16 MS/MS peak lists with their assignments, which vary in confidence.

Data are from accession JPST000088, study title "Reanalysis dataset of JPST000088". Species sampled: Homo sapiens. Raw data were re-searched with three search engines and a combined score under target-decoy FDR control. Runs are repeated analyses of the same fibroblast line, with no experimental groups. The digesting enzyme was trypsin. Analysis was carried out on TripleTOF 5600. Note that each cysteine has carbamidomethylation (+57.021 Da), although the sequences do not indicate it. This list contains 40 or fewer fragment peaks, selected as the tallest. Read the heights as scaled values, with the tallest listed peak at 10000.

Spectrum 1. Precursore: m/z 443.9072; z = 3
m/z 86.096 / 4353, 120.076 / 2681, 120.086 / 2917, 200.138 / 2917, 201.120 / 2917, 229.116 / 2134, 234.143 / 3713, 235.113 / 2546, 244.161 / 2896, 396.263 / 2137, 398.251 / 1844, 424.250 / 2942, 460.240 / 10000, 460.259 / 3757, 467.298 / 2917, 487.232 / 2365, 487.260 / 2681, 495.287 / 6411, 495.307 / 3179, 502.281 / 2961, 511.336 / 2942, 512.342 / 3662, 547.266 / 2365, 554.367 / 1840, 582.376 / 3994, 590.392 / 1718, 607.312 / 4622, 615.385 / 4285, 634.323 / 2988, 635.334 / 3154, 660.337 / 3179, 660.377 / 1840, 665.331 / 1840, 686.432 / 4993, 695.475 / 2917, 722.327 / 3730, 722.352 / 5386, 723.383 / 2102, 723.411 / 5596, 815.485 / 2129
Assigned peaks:
234.143: y2 +SK
460.240: y4 +PE
607.312: y5 +F
722.327: y6 +D
424.250: b5
495.287: b6 +A
723.411: b8 +ID
86.096: immonium L/I
Top candidate: GPVGLAIDFPESK
Conf.: very high
Next best: none in contention
Mods: none
Molecular formula: C61H96N14O19
Calculated mass: 1328.6976 Da
Error: +1.6 ppm
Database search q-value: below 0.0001
Protein's organism: Homo sapiens
Measured neutral mass: 1328.700 Da

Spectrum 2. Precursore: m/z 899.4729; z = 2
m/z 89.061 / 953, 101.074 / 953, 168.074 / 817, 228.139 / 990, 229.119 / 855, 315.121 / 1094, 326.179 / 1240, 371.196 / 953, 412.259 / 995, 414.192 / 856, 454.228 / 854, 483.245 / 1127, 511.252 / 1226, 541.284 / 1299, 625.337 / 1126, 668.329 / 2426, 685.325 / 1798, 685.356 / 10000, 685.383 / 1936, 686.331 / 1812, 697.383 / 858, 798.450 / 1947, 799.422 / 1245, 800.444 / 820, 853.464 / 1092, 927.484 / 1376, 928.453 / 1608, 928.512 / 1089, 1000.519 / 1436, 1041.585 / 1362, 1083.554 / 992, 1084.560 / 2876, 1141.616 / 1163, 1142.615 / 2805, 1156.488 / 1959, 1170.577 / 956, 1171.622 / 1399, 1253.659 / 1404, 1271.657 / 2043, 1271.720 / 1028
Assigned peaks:
1142.615: y10
229.119: b2 +DL
414.192: b4 +GQ
Top candidate: DLGQGQGQVQVQNGTLR
Conf.: low
Next best: DAVQLETLELPPGCVR at M+1 (very low)
Another sequence also explains some of the peaks.
Measured neutral mass: 1796.931 Da

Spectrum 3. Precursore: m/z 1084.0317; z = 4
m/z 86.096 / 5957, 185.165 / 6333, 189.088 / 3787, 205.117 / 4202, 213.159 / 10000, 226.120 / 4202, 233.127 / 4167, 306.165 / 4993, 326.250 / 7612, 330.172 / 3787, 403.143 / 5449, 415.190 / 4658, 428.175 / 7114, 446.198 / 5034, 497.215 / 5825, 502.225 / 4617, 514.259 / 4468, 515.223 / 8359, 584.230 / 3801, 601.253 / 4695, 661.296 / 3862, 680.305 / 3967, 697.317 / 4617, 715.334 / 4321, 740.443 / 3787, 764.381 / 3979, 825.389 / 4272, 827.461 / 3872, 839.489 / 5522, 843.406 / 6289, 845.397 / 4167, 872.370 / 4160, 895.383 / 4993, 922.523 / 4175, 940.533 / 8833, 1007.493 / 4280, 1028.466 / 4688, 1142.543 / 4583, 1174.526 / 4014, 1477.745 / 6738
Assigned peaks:
205.117: y2 +SV
306.165: y3 +T
213.159: b2 +VL
839.489: b8
940.533: b9 +T
922.523: b9-H2O
185.165: a2
428.175: internal PQSD
446.198: internal PYAN
661.296: internal PYANTN
86.096: immonium L/I
Top candidate: VLLLDGEVTPYANTNNNAVDCNQVQLPQSDSSLQSLETSV
Conf.: low
Next best: none in contention
Measured neutral mass: 4332.098 Da

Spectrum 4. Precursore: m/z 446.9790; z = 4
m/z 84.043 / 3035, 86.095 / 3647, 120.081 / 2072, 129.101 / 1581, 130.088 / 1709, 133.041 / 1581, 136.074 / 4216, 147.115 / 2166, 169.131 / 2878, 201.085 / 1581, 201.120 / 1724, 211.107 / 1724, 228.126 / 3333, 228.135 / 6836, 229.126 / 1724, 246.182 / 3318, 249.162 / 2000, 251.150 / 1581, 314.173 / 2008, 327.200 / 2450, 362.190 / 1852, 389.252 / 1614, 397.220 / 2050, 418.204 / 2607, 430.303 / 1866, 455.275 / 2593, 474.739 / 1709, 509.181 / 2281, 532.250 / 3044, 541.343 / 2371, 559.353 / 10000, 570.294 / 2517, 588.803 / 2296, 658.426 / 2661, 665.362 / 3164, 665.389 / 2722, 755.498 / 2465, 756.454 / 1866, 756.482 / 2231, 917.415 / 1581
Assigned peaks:
147.115: y1 +K
246.182: y2 +V
430.303: y4 +AL
559.353: y5 +E
658.426: y6 +V
228.135: b2 +VQ
327.200: b3 +V
570.294: b5 +QD
130.088: y1-NH3
541.343: y5-H2O
211.107: b2-NH3
314.173: internal EAL
86.095: immonium L/I
Top candidate: VQVQDNEGCPVEALVK
Conf.: very high
Next best: none in contention
Mods: only the fixed ones
Molecular formula: C75H125N21O27S
Calculated mass: 1783.8774 Da
Error: +5.3 ppm
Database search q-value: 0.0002
Protein's organism: Homo sapiens
Measured neutral mass: 1783.887 Da

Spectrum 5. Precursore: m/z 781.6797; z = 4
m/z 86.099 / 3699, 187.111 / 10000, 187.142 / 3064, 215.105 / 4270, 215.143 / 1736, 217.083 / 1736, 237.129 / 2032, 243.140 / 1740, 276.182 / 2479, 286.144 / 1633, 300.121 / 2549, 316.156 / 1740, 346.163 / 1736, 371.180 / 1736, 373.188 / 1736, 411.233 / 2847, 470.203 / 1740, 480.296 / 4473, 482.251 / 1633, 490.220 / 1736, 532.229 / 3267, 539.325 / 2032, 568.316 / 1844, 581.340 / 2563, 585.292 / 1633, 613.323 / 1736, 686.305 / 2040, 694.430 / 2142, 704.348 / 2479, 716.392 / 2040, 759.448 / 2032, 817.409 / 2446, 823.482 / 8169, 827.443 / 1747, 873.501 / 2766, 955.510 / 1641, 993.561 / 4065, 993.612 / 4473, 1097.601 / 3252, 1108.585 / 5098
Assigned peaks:
581.340: y5
694.430: y6 +L
993.561: y9 +GIE
1108.585: y10 +D
1097.601: y19++
215.105: b2 +DV
316.156: b3 +T
532.229: b5 +DT
817.409: b8 +TAL
686.305: b7-H2O
187.111: a2
286.144: internal IDG
86.099: immonium L/I
Top candidate: DVTDTTALITWFKPLAEIDGIELTYGIK
Conf.: high
Next best: none in contention
Mods: none
Molecular formula: C145H227N31O45
Calculated mass: 3122.6427 Da
Error: +15.0 ppm
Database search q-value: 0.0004
Protein's organism: Homo sapiens
Measured neutral mass: 3122.690 Da

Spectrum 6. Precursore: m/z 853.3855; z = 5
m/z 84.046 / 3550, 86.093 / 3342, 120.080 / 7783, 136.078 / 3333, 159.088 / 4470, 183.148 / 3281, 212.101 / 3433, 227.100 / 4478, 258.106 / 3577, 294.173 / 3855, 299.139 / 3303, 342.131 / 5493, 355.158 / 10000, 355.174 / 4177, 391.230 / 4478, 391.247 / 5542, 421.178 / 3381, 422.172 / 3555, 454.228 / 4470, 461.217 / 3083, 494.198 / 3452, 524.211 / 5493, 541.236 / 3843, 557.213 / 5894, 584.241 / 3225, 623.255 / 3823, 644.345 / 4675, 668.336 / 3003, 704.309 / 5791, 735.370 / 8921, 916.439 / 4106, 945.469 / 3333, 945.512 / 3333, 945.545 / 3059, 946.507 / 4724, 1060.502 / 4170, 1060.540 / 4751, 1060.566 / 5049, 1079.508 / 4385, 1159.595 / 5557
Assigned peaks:
391.230: y3 +PFK
735.370: y6 +QTD
945.512: y8 +PI
1060.540: y9 +D
1159.595: y10 +V
494.198: b4
623.255: b5 +E
342.131: internal PED
454.228: internal PEQV
541.236: internal PNSQN
584.241: internal YQEY
84.046: immonium E-H2O
120.080: immonium F
136.078: immonium Y
Top candidate: MAYQEYPNSQNWPEDTNFCFQPEQVVDPIQTDPFK
Conf.: low
Next best: none in contention
Measured neutral mass: 4261.891 Da

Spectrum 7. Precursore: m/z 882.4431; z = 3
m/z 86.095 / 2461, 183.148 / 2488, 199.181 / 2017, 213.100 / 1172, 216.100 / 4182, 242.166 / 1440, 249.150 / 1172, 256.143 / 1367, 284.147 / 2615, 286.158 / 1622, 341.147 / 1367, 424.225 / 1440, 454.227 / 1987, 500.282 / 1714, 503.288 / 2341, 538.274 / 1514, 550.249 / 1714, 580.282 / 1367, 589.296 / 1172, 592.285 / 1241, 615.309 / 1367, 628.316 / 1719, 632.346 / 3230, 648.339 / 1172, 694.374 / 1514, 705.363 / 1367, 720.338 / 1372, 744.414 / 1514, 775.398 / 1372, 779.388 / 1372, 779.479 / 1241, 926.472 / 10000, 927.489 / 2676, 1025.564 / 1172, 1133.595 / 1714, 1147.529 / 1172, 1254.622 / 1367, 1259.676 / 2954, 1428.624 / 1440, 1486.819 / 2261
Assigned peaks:
628.316: y5
775.398: y6 +F
216.100: b2 +SQ
86.095: immonium L/I
Top candidate: SQIVMLEASAENILQQDFCHAIK
Conf.: low
Next best: none in contention
Measured neutral mass: 2644.307 Da

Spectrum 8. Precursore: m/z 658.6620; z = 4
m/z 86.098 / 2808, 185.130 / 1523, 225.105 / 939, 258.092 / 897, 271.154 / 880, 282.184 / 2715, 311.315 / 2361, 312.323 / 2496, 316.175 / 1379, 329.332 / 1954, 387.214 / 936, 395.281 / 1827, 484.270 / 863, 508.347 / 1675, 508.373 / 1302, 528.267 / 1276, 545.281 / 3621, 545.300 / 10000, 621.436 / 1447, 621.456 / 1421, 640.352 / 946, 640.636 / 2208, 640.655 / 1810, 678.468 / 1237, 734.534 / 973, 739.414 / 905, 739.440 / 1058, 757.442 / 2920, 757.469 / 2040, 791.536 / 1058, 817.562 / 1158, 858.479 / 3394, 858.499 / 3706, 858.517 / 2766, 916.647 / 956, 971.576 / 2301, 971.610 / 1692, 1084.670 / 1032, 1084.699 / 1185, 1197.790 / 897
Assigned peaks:
545.281: y4
858.479: y7 +TVL
971.576: y8 +L
1084.670: y9 +L
185.130: b2 +AL
316.175: b3 +M
757.442: b8
528.267: y4-NH3
640.352: b7-H2O
739.414: b8-H2O
282.184: internal LPA
621.436: internal PAILLL
86.098: immonium L/I
Top candidate: ALMIAASVLGLPAILLLLTVLPCIR
Conf.: high
Next best: none in contention
Mods: only the fixed ones
Molecular formula: C123H219N29O29S2
Calculated mass: 2630.5995 Da
Error: +7.4 ppm
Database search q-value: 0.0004
Protein's organism: Homo sapiens
Measured neutral mass: 2630.619 Da

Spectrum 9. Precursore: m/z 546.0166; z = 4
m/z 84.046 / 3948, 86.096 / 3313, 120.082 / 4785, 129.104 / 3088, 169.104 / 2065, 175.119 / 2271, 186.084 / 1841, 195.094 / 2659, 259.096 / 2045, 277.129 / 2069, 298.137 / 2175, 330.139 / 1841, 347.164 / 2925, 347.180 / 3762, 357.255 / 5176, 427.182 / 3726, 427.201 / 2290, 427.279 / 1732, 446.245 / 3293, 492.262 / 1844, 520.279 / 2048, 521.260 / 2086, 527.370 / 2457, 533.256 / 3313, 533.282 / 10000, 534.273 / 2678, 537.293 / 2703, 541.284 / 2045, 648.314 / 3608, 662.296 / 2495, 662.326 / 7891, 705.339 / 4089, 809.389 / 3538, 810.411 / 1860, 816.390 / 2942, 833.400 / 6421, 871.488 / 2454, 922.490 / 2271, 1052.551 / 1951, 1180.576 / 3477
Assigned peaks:
175.119: y1 +R
347.164: y3 +GD
446.245: y4 +V
533.282: y5 +S
662.326: y6 +E
809.389: y7 +F
922.490: y8 +I
1180.576: y10 +EE
648.314: b6
705.339: b7 +G
833.400: b8 +Q
330.139: y3-NH3
816.390: b15-NH3++
84.046: immonium E-H2O
86.096: immonium L/I
120.082: immonium F
Top candidate: GHPDLQGQPAEEIFESVGDR
Conf.: high
Next best: none in contention
Mods: none
Molecular formula: C93H141N27O34
Calculated mass: 2180.0134 Da
Error: +10.9 ppm
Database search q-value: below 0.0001
Protein's organism: Homo sapiens
Measured neutral mass: 2180.037 Da

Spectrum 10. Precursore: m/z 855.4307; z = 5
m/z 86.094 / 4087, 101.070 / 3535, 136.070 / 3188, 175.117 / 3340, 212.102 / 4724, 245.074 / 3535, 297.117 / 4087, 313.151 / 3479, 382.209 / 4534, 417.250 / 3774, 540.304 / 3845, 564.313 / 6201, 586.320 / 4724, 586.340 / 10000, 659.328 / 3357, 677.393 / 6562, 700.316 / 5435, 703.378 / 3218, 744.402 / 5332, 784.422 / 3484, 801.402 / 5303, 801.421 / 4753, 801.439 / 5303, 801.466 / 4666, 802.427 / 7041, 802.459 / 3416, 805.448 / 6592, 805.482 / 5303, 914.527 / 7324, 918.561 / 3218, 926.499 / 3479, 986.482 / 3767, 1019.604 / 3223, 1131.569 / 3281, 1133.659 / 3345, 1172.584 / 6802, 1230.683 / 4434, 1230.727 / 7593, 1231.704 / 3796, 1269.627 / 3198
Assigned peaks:
175.117: y1 +R
586.340: y5
744.402: y7 +GT
801.421: y8 +G
1172.584: y11 +EEL
540.304: b5
703.378: b6 +Y
1131.569: b9 +NWQ
1269.627: y12-H2O
297.117: b3-NH3
986.482: b8-NH3
101.070: a1
313.151: internal GGTP
86.094: immonium L/I
Top candidate: QGQIIYNWQGAQSTQDEVAASAILTAQLDEELGGTPVQSR
Conf.: low
Next best: none in contention
Measured neutral mass: 4272.117 Da

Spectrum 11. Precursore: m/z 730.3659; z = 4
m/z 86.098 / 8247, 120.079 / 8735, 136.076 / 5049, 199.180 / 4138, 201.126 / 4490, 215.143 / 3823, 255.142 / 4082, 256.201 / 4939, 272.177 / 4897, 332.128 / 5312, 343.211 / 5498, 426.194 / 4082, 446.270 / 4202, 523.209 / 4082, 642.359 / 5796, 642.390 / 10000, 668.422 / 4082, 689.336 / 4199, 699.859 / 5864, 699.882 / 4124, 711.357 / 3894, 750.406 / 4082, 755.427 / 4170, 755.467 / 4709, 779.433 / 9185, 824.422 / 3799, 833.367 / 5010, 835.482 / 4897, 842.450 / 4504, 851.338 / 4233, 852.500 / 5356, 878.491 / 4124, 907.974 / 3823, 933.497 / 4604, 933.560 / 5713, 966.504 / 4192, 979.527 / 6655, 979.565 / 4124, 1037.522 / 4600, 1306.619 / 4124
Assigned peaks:
272.177: y2 +PR
343.211: y3 +A
642.359: y5 +WI
779.433: y6 +H
878.491: y7 +V
979.565: y8 +T
699.859: y12++
750.406: y13++ +T
907.974: y16++ +SDI
255.142: y2-NH3
824.422: b9-H2O
86.098: immonium L/I
120.079: immonium F
Top candidate: TGLDSPTGIDFSDITANSFTVHWIAPR
Conf.: high
Next best: none in contention
Mods: none
Molecular formula: C131H196N34O42
Calculated mass: 2917.4246 Da
Error: +3.4 ppm
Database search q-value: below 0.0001
Protein's organism: Homo sapiens
Measured neutral mass: 2917.434 Da

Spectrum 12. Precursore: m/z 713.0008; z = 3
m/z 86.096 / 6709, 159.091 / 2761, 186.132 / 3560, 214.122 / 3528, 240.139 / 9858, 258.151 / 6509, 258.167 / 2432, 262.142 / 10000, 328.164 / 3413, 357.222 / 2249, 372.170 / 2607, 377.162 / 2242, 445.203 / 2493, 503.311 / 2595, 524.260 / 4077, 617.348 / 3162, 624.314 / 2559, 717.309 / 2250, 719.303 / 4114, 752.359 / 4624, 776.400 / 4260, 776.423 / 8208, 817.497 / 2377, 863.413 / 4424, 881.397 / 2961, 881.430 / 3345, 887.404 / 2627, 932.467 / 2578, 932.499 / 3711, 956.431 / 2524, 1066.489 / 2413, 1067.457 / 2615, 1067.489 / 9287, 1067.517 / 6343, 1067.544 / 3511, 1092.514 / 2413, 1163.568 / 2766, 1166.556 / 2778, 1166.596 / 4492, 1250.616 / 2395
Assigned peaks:
503.311: y4
617.348: y5 +N
932.499: y8 +DSI
1092.514: y9 +C
1163.568: y10 +A
1250.616: y11 +S
214.122: b2 +NV
328.164: b3 +N
719.303: b6 +FED
887.404: b8 +PA
956.431: b9-H2O
372.170: internal NAW
86.096: immonium L/I
159.091: immonium W
Top candidate: NVNFEDPASACDSINAWVK
Conf.: high
Next best: none in contention
Mods: only the fixed ones
Molecular formula: C92H137N25O32S
Calculated mass: 2135.9582 Da
Error: +10.4 ppm
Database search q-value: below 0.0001
Protein's organism: Homo sapiens
Measured neutral mass: 2135.981 Da

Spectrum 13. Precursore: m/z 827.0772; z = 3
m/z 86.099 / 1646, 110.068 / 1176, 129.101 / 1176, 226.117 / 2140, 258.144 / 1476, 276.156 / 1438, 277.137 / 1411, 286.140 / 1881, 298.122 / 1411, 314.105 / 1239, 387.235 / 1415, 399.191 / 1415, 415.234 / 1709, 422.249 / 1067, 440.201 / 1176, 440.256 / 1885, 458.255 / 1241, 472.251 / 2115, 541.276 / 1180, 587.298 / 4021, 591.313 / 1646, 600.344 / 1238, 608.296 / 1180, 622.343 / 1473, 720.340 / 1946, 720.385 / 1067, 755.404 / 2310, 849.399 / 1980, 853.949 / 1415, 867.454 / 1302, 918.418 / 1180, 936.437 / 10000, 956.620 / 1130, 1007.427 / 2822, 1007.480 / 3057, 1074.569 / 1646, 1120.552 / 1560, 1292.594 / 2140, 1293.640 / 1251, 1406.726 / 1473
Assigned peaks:
276.156: y2 +EK
720.340: y6
849.399: y7 +E
1120.552: y10 +LAS
1292.594: y12 +GD
458.255: b5
129.101: y1-H2O
258.144: y2-H2O
918.418: y8-H2O
226.117: b3-H2O
440.256: b5-H2O
755.404: b8-H2O
286.140: internal LGD
415.234: internal LPGF
86.099: immonium L/I
Top candidate: GSVTLSDLPGFLGDLASEEDSIEK
Conf.: high
Next best: none in contention
Mods: none
Molecular formula: C107H171N25O42
Calculated mass: 2478.2013 Da
Error: +3.4 ppm
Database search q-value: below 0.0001
Protein's organism: Homo sapiens
Measured neutral mass: 2478.210 Da

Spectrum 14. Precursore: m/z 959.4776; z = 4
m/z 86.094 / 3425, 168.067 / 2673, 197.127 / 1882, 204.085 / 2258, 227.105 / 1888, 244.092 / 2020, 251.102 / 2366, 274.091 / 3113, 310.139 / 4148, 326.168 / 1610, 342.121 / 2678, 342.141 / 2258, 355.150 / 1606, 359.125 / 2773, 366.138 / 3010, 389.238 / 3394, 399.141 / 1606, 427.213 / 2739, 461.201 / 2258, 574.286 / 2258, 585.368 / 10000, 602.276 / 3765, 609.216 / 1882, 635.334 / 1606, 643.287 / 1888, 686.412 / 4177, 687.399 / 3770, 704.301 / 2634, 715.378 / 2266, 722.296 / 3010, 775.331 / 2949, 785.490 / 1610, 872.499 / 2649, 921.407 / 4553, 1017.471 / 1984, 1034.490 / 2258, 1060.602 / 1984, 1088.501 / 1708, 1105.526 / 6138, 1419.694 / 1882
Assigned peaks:
389.238: y3 +ELK
585.368: y5 +PV
686.412: y6 +T
785.490: y7 +V
872.499: y8 +S
1060.602: y10 +TS
1419.694: y13 +EDD
251.102: b2 +SY
366.138: b3 +D
609.216: b5 +DQ
722.296: b6 +L
921.407: b8 +AQ
1034.490: b9 +I
1105.526: b10 +A
704.301: b6-H2O
775.331: b7-H2O
1017.471: b9-NH3
1088.501: b10-NH3
227.105: internal PE
244.092: internal DQ
359.125: internal DDQ
86.094: immonium L/I
Top candidate: SYDDQLAQIAPETVPEDFILGIEDDTSSVTPVELK
Conf.: high
Next best: none in contention
Mods: none
Molecular formula: C169H264N38O63
Calculated mass: 3833.8622 Da
Error: +5.0 ppm
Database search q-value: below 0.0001
Protein's organism: Homo sapiens
Measured neutral mass: 3833.881 Da

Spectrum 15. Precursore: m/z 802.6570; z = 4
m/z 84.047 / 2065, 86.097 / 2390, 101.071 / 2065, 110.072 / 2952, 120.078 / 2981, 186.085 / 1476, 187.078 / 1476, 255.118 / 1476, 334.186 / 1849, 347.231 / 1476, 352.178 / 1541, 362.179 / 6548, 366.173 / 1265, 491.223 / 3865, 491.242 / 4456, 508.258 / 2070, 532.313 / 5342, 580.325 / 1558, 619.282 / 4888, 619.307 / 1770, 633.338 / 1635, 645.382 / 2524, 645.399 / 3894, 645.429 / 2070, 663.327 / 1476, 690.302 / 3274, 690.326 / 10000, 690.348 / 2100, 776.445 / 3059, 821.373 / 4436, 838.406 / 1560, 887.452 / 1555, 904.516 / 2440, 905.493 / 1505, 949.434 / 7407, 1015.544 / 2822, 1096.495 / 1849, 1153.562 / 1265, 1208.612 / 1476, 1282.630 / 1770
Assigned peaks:
347.231: y3 +SLK
532.313: y5 +AN
645.399: y6 +I
776.445: y7 +M
904.516: y8 +Q
362.179: b3 +[Gln->pyro-Glu]-QLH
491.223: b4 +E
619.282: b5 +Q
690.326: b6 +A
821.373: b7 +M
949.434: b8 +Q
1096.495: b9 +F
887.452: y8-NH3
1015.544: y9-NH3
508.258: y9-NH3++
84.047: a1
334.186: a3
86.097: immonium L/I
101.071: immonium Q
110.072: immonium H
Top candidate: [Gln->pyro-Glu]-QLHEQAMQFGQLLTHLDTTQQMIANSLK
Conf.: high
Next best: none in contention
Mods: cyclisation to pyroglutamate on the N-terminus
Molecular formula: C139H223N39O44S2
Calculated mass: 3206.5853 Da
Error: +4.2 ppm
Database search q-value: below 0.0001
Protein's organism: Homo sapiens
Measured neutral mass: 3206.599 Da

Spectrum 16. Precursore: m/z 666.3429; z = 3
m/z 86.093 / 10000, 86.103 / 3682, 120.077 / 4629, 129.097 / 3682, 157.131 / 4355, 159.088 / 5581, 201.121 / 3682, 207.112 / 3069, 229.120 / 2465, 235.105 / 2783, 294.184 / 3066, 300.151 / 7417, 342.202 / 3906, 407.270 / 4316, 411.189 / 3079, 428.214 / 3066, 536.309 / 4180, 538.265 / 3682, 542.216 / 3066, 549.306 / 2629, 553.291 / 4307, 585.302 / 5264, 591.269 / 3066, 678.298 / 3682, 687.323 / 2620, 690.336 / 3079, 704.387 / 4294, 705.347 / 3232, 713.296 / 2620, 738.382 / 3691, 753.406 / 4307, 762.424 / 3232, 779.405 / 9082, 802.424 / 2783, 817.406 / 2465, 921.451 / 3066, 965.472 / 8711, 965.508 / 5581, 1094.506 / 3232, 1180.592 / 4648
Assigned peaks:
294.184: y2 +FK
407.270: y3 +L
536.309: y4 +E
779.405: y6 +QD
965.472: y7 +W
1180.592: y9 +SQ
229.120: b2 +ID
342.202: b3 +I
538.265: y8-H2O++
687.323: b6-NH3
201.121: a2
Top candidate: IDIQAYLSQWQDELFK
Conf.: high
Next best: none in contention
Mods: none
Molecular formula: C93H137N21O28
Calculated mass: 1995.9942 Da
Error: +6.3 ppm
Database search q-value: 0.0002
Protein's organism: Homo sapiens
Measured neutral mass: 1996.007 Da